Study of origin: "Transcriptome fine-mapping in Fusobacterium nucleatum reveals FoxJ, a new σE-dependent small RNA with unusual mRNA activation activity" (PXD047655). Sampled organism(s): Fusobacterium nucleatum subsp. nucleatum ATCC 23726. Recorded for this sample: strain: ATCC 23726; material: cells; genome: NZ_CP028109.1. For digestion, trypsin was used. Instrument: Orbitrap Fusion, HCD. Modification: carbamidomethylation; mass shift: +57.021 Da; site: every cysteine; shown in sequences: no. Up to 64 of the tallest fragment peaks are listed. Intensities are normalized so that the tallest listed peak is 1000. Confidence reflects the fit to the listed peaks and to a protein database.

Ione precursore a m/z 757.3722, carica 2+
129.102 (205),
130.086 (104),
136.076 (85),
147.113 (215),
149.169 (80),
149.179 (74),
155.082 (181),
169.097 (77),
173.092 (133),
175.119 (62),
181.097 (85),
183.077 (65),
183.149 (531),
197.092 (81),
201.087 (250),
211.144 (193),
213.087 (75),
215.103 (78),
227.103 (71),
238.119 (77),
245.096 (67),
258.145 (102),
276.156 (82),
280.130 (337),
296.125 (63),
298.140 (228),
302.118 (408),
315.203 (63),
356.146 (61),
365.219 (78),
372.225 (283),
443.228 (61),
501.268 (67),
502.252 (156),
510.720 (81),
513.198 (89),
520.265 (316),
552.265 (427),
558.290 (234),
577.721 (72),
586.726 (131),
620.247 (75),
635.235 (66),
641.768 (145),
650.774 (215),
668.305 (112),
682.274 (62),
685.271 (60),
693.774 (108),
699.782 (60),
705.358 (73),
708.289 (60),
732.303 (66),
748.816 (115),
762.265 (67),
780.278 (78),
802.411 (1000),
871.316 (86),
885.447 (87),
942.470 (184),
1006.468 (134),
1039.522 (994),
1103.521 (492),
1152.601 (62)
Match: EAPLPGM[+15.9949]PFGEGPAK
Confidence: 0.99
Modified residues: oxidation on M7
Error: +1.0 ppm
Explained intensity: 61%
Order not fixed by the main ion series: E1-A2, G6-M7, P13-A14
Fragment ions: {"802.411": "y8+", "1039.522": "y11-CH4SO+", "1103.521": "y11+", "552.265": "y11++", "302.118": "PGM[+15.9949] internal", "280.130": "b3-H2O+", "520.265": "y11-CH4SO++", "372.225": "y4+", "201.087": "b2+", "558.290": "y6+", "298.140": "b3+", "147.113": "y1+", "129.102": "y1-H2O+", "942.470": "y10-CH4SO+", "1006.468": "y10+", "173.092": "a2+", "130.086": "y1-NH3+", "885.447": "y9-CH4SO+", "365.219": "PLPG internal", "705.358": "y7+", "501.268": "y5+", "183.077": "b2-H2O+", "315.203": "y3+", "1152.601": "y12-CH4SO+"}